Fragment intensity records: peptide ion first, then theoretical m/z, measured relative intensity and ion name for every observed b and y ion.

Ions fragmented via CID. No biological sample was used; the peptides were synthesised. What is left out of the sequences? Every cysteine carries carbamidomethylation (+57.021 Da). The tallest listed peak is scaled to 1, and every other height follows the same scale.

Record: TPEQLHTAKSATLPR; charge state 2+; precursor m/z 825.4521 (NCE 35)
272.172 / 0.11 y2; 328.150 / 0.01 b3; 385.256 / 0.06 y3; 404.203 / 0.01 b7++; 422.256 / 0.01 y8++; 456.209 / 0.10 b4;
472.780 / 0.01 y9++; 486.303 / 0.09 y4; 503.769 / 0.01 b9++; 541.309 / 0.14 y10++; 547.285 / 0.01 b10++; 557.341 / 0.13 y5;
569.293 / 0.11 b5; 597.851 / 0.07 y11++; 633.328 / 0.01 b12++; 644.373 / 0.72 y6; 661.881 / 0.32 y12++; 706.352 / 0.13 b6;
726.402 / 0.70 y13++; 738.396 / 0.01 b14++; 772.468 / 0.44 y7; 774.928 / 0.20 y14++; 807.400 / 0.29 b7; 843.505 / 0.54 y8;
878.437 / 0.15 b8; 944.552 / 0.82 y9; 1006.532 / 0.13 b9; 1081.611 / 1.00 y10; 1093.564 / 0.02 b10; 1164.601 / 0.05 b11;
1194.695 / 0.27 y11; 1265.648 / 0.04 b12; 1322.754 / 0.12 y12; 1378.733 / 0.13 b13; 1451.797 / 0.05 y13; 1475.785 / 0.01 b14

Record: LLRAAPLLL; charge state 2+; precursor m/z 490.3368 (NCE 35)
227.175 / 0.01 b2; 245.186 / 0.05 y2; 263.179 / 0.01 b5++; 311.705 / 0.01 b6++; 358.270 / 0.01 y3; 368.247 / 0.06 b7++;
377.253 / 0.01 y7++; 383.277 / 0.01 b3; 424.789 / 1.00 b8++; 433.795 / 0.01 y8++; 454.314 / 0.01 b4; 455.323 / 0.08 y4;
525.351 / 0.08 b5; 526.360 / 0.02 y5; 597.397 / 0.01 y6; 622.404 / 0.01 b6; 735.488 / 0.17 b7; 753.498 / 0.01 y7;
848.572 / 0.10 b8; 866.582 / 0.01 y8

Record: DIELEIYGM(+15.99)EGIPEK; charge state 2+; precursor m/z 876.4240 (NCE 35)
276.155 / 0.01 y2; 358.161 / 0.02 b3; 373.208 / 0.72 y3; 471.245 / 0.01 b4; 486.292 / 0.05 y4; 520.242 / 0.01 y9++;
543.314 / 0.04 y5; 600.288 / 0.05 b5; 641.305 / 0.01 y11++; 672.356 / 0.04 y6; 697.847 / 0.01 y12++; 713.372 / 0.07 b6;
762.369 / 0.08 y13++; 818.911 / 0.05 y14++; 819.392 / 0.04 y7; 933.456 / 0.01 b8; 1039.476 / 0.13 y9; 1080.492 / 0.03 b9;
1152.561 / 0.06 y10; 1209.534 / 0.03 b10; 1266.556 / 0.09 b11; 1281.603 / 0.03 y11; 1379.640 / 1.00 b12; 1394.687 / 0.01 y12;
1476.693 / 0.01 b13; 1523.730 / 0.01 y13; 1605.735 / 0.07 b14

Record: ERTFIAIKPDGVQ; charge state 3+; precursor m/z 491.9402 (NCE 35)
147.076 / 0.09 y1; 246.145 / 0.01 y2; 286.151 / 0.01 b2; 303.166 / 0.01 y3; 322.174 / 0.01 y6++; 324.179 / 0.05 b5++;
359.698 / 0.09 b6++; 378.716 / 0.03 y7++; 387.199 / 0.01 b3; 414.235 / 0.06 y8++; 416.240 / 0.08 b7++; 418.193 / 0.02 y4;
470.777 / 0.06 y9++; 480.287 / 0.19 b8++; 515.246 / 0.09 y5; 528.814 / 0.01 b9++; 534.267 / 0.03 b4; 544.311 / 0.01 y10++;
586.327 / 0.02 b10++; 594.835 / 0.01 y11++; 614.838 / 0.21 b11++; 643.341 / 0.06 y6; 647.351 / 0.10 b5; 664.372 / 1.00 b12++;
672.885 / 0.03 y12++; 718.388 / 0.08 b6; 756.425 / 0.05 y7; 827.462 / 0.02 y8; 831.472 / 0.25 b7; 940.546 / 0.01 y9;
959.567 / 0.01 b8

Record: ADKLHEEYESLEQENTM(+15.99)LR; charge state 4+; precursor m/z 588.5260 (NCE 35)
175.119 / 0.02 y1; 187.071 / 0.01 b2; 218.123 / 0.01 y3++; 232.122 / 0.01 b6+++; 268.647 / 0.02 y4++; 275.136 / 0.01 b7+++;
283.158 / 0.01 b5++; 288.203 / 0.10 y2; 315.166 / 0.01 b3; 325.668 / 0.03 y5++; 329.491 / 0.01 b8+++; 347.680 / 0.01 b6++;
372.505 / 0.08 b9+++; 390.189 / 0.04 y6++; 401.516 / 0.03 b10+++; 412.201 / 0.02 b7++; 428.250 / 0.01 b4; 435.238 / 0.09 y3;
439.210 / 0.03 b11+++; 454.219 / 0.13 y7++; 482.225 / 0.13 b12+++; 493.733 / 0.03 b8++; 518.740 / 0.03 y8++; 536.286 / 0.14 y4;
558.254 / 0.04 b9++; 565.309 / 0.03 b5; 567.925 / 0.53 b14+++; 601.770 / 0.18 b10++; 618.798 / 0.01 y10++; 641.951 / 0.01 y15+++;
650.329 / 0.36 y5; 658.312 / 0.57 b11++; 679.646 / 0.01 y16+++; 683.319 / 0.12 y11++; 688.634 / 0.02 b17+++; 694.352 / 0.01 b6;
722.833 / 1.00 b12++; 726.328 / 0.06 b18+++; 779.372 / 0.15 y6; 786.862 / 0.49 b13++; 823.394 / 0.01 b7; 829.372 / 0.01 y13++;
851.384 / 0.23 b14++; 893.894 / 0.01 y14++; 907.430 / 0.03 y7; 908.405 / 0.11 b15++; 962.423 / 0.01 y15++; 986.458 / 0.01 b8;
1018.965 / 0.01 y16++; 1032.447 / 0.01 b17++; 1036.473 / 0.01 y8; 1115.500 / 0.01 b9; 1149.557 / 0.01 y9; 1202.532 / 0.01 b10;
1315.616 / 0.01 b11; 1444.659 / 0.01 b12

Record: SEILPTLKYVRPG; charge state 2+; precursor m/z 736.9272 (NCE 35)
217.082 / 0.05 b2; 329.193 / 0.03 y3; 330.166 / 0.20 b3; 360.214 / 0.01 y6++; 416.756 / 0.01 y7++; 428.262 / 0.04 y4;
441.768 / 0.01 b8++; 443.250 / 0.04 b4; 467.279 / 0.02 y8++; 515.806 / 0.49 y9++; 523.300 / 0.01 b9++; 540.303 / 0.01 b5;
572.348 / 0.18 y10++; 572.834 / 0.18 b10++; 591.325 / 0.21 y5; 628.890 / 0.19 y11++; 641.350 / 0.02 b6; 650.885 / 0.25 b11++;
693.411 / 0.02 y12++; 699.411 / 0.01 b12++; 719.420 / 0.17 y6; 754.435 / 0.02 b7; 832.504 / 0.07 y7; 882.529 / 0.01 b8;
933.552 / 0.06 y8; 1030.604 / 1.00 y9; 1045.593 / 0.02 b9; 1143.688 / 0.07 y10; 1144.661 / 0.06 b10; 1256.772 / 0.02 y11;
1300.762 / 0.01 b11

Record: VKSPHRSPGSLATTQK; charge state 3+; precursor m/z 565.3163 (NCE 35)
228.171 / 0.07 b2; 239.137 / 0.01 y4++; 275.161 / 0.01 b5++; 275.171 / 0.01 y2; 315.203 / 0.04 b3; 331.198 / 0.01 y6++;
353.211 / 0.01 b6++; 374.714 / 0.01 y7++; 376.219 / 0.01 y3; 396.727 / 0.01 b7++; 403.224 / 0.01 y8++; 412.255 / 0.01 b4;
445.254 / 0.01 b8++; 451.751 / 0.02 y9++; 477.267 / 0.02 y4; 495.267 / 0.01 y10++; 517.281 / 0.03 b10++; 548.304 / 0.09 y5;
549.314 / 0.03 b5; 573.823 / 0.01 b11++; 609.341 / 0.02 b12++; 641.847 / 0.07 y12++; 661.388 / 0.01 y6; 690.373 / 0.52 y13++;
705.415 / 0.01 b6; 710.389 / 0.01 b14++; 733.889 / 1.00 y14++; 748.420 / 0.01 y7; 774.418 / 0.05 b15++; 792.448 / 0.01 b7;
797.937 / 0.02 y15++; 805.441 / 0.01 y8; 889.500 / 0.01 b8; 902.494 / 0.01 y9; 946.522 / 0.01 b9; 989.526 / 0.01 y10;
1033.554 / 0.01 b10; 1145.627 / 0.01 y11; 1146.638 / 0.01 b11; 1217.675 / 0.01 b12

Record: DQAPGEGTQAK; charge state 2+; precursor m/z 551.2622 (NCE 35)
218.150 / 0.01 y2; 244.093 / 0.35 b2; 315.130 / 0.41 b3; 317.164 / 0.01 y6++; 346.208 / 0.01 y3; 394.201 / 0.05 y8++;
412.183 / 0.01 b4; 429.719 / 0.10 y9++; 447.256 / 0.01 y4; 469.204 / 0.01 b5; 493.749 / 0.01 y10++; 504.278 / 0.05 y5;
598.247 / 0.03 b6; 633.320 / 0.01 y6; 655.268 / 0.01 b7; 690.342 / 0.03 y7; 756.316 / 0.01 b8; 787.394 / 1.00 y8;
858.432 / 0.34 y9; 884.374 / 0.01 b9; 955.412 / 0.02 b10

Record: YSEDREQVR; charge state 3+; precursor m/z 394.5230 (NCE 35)
175.119 / 0.05 y1; 251.103 / 0.10 b2; 266.148 / 0.02 y4++; 274.187 / 0.03 y2; 326.140 / 0.03 b5++; 344.198 / 0.09 y5++;
380.145 / 0.17 b3; 401.712 / 0.10 y6++; 402.246 / 0.10 y3; 466.233 / 0.78 y7++; 495.172 / 0.04 b4; 504.225 / 0.04 b8++;
509.749 / 1.00 y8++; 531.289 / 0.03 y4; 651.273 / 0.01 b5; 687.390 / 0.01 y5; 780.316 / 0.01 b6; 802.417 / 0.01 y6;
908.374 / 0.01 b7; 1018.491 / 0.01 y8

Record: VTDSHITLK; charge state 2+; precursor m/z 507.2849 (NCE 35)
147.113 / 0.03 y1; 201.123 / 0.15 b2; 237.668 / 0.01 y4++; 260.197 / 0.05 y2; 270.624 / 0.01 b5++; 306.197 / 0.01 y5++;
316.150 / 0.03 b3; 327.166 / 0.01 b6++; 349.713 / 0.06 y6++; 361.245 / 0.21 y3; 403.182 / 0.03 b4; 407.227 / 0.36 y7++;
434.232 / 0.01 b8++; 457.751 / 0.79 y8++; 474.329 / 0.12 y4; 540.241 / 0.07 b5; 611.388 / 0.13 y5; 653.325 / 0.16 b6;
698.420 / 0.26 y6; 754.373 / 0.07 b7; 813.446 / 1.00 y7; 867.457 / 0.15 b8; 914.494 / 0.19 y8

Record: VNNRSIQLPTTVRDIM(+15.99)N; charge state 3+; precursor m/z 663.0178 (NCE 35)
214.119 / 0.01 b2; 280.096 / 0.07 y2; 286.151 / 0.01 b5++; 328.162 / 0.01 b3; 382.192 / 0.01 y6++; 393.180 / 0.02 y3;
406.722 / 0.07 b7++; 432.716 / 0.02 y7++; 463.264 / 0.22 b8++; 483.240 / 0.01 y8++; 484.263 / 0.02 b4; 508.207 / 0.03 y4;
511.791 / 0.04 b9++; 531.766 / 0.45 y9++; 562.315 / 0.07 b10++; 571.295 / 0.02 b5; 588.308 / 0.15 y10++; 664.308 / 0.01 y5;
684.379 / 0.04 b6; 708.879 / 0.01 y12++; 740.423 / 0.12 b13++; 752.395 / 0.01 y13++; 763.377 / 0.10 y6; 797.937 / 0.08 b14++;
812.437 / 0.13 b7; 830.446 / 0.01 y14++; 854.479 / 0.54 b15++; 864.424 / 0.08 y7; 887.467 / 0.03 y15++; 925.521 / 0.44 b8;
927.996 / 1.00 b16++; 944.489 / 0.01 y16++; 965.472 / 0.06 y8; 1022.574 / 0.01 b9; 1062.525 / 0.29 y9; 1123.622 / 0.01 b10;
1175.609 / 0.02 y10; 1224.670 / 0.01 b11; 1303.667 / 0.01 y11; 1323.738 / 0.01 b12